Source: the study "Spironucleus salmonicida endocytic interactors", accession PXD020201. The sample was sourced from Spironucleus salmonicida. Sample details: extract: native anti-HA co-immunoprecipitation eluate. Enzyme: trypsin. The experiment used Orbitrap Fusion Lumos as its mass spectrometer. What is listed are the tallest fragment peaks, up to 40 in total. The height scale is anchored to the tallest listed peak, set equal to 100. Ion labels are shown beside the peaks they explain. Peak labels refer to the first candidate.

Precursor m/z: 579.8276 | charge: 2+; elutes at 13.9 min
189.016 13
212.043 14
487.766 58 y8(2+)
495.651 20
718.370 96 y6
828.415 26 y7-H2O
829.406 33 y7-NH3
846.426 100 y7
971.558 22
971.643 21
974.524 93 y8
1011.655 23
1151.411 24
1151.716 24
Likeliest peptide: ALKQNQDTLK
Probability correct: 0.90
Runners-up: none found
Precursor error: +0.2 ppm
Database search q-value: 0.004
Taxon: Spironucleus salmonicida
Stretches of unproven order: A1-L2, N5-K10